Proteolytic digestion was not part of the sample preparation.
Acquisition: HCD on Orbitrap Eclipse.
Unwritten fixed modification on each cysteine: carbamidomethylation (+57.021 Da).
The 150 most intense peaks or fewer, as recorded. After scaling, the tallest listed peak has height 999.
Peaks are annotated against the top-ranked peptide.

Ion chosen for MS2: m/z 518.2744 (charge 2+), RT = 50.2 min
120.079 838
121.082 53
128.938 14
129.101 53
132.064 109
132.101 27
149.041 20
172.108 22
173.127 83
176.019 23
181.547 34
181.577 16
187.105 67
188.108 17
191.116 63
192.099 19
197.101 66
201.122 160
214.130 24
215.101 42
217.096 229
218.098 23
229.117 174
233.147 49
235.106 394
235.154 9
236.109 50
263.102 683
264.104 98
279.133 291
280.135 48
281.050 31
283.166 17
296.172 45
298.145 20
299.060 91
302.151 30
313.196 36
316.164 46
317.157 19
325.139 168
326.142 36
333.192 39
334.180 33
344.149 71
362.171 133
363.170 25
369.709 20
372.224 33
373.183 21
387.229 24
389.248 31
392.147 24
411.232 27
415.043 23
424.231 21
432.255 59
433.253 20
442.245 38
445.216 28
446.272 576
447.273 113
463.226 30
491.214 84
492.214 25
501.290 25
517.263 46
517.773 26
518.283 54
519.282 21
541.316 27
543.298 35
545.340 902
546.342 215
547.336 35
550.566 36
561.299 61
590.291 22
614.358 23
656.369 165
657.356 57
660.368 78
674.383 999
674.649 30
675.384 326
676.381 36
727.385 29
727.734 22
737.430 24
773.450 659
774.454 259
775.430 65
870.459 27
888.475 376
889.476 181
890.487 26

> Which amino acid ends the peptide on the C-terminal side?
Leucine or isoleucine, written L/I.

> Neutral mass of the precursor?
Taking the proton mass 1.00728 off the m/z and then multiplying by 2 gives 1034.534 Da.

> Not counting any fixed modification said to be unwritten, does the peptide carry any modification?
No modifications to list.

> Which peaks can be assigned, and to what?
132.101 (y1 +I), 233.147 (y2 +T), 389.248 (y3 +R), 446.272 (y4 +G), 545.340 (y5 +V), 674.383 (y6 +E), 773.450 (y7 +V), 387.229 (y7(2+)), 888.475 (y8 +D), 263.102 (b2 +FD), 362.171 (b3 +V), 491.214 (b4 +E), 372.224 (y3-NH3), 656.369 (y6-H2O), 657.356 (y6-NH3), 870.459 (y8-H2O), 235.106 (a2), 201.122 (int(VE-CO)), 214.130 (int(GR)), 215.101 (int(DV)), 229.117 (int(VE)), 313.196 (int(VGR)), 120.079 (imm. F), 121.082 (imm. F+i), 236.109 (a2+i), 264.104 (b2+i), 363.170 (b3+i), 447.273 (y4+i), 492.214 (b4+i), 546.342 (y5+i), 675.384 (y6+i), 774.454 (y7+i), 889.476 (y8+i), 890.487 (y8+2i)

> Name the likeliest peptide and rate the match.
#1 FDVEVGRTI: very high

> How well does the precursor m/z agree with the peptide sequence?
-5.2 ppm, based on a calculated m/z of 518.2771.

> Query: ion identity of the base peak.
mz=674.383; ion=y6; description=the last 6 residues (EVGRTI), charge 1+

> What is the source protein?
Cystatin-S (CST4, P01036), residues 85 to 93 (not unique: other genes encoding it, 1).